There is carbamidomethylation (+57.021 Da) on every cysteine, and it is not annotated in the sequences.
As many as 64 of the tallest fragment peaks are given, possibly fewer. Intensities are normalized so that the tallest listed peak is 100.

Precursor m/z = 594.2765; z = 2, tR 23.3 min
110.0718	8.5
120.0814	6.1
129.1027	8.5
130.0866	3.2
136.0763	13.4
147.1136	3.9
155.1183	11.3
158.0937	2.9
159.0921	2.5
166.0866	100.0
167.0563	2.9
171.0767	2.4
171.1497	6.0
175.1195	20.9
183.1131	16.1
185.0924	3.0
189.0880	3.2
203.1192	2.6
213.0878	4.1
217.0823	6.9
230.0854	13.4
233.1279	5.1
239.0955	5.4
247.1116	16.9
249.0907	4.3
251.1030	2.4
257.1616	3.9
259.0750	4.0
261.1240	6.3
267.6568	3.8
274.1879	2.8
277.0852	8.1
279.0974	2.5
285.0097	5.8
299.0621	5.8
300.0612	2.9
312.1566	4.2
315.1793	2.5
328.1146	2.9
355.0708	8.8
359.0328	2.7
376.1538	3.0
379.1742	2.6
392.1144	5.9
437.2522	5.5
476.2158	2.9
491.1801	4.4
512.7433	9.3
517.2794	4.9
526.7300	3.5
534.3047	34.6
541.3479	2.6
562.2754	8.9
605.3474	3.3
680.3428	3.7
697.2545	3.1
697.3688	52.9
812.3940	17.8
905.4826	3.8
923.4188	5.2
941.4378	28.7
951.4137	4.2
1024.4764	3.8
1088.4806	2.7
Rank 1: VM[+15.9949]EDYPYVR
Confidence: 90%
Alternative assignments: none found
Error: +4.7 ppm; Matched intensity: 53%; Protein match: Alpha-2-macroglobulin isoform X1 (LOC106612540, A0ABM3FAX4); Residues: 431-439; Organism: Salmo salar; Precursor neutral mass: 1186.538 Da
Ion assignments: 136.0763 (Y immonium) | 158.0937 (y1-NH3) | 175.1195 (y1) | 183.1131 (b2-CH4SO) | 233.1279 (internal YP-CO) | 247.1116 (b2) | 249.0907 (internal M[+15.9949]E-CO) | 251.1030 (internal DY-CO) | 257.1616 (y2-NH3) | 259.0750 (internal M[+15.9949]E-H2O) | 261.1240 (internal YP) | 267.6568 (y4 2+) | 274.1879 (y2) | 277.0852 (internal M[+15.9949]E) | 279.0974 (internal DY) | 312.1566 (b3-CH4SO) | 376.1538 (b3) | 392.1144 (internal M[+15.9949]ED) | 437.2522 (y3) | 491.1801 (b4) | 517.2794 (y4-NH3) | 534.3047 (y4) | 562.2754 (parent-CH4SO 2+) | 680.3428 (y5-NH3) | 697.3688 (y5) | 812.3940 (y6) | 941.4378 (y7) | 1024.4764 (y8-CH4SO) | 1088.4806 (y8)

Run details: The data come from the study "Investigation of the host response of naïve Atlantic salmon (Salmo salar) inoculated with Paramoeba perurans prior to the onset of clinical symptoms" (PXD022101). The origin of the sample is Salmo salar. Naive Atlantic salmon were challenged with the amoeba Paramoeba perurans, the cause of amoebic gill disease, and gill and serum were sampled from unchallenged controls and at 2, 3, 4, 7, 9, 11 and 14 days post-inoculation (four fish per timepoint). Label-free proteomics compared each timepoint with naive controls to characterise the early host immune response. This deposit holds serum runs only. Experimental condition: material: blood serum. Peptides were produced with trypsin as the protease. Instrument: Q Exactive; fragmentation: HCD.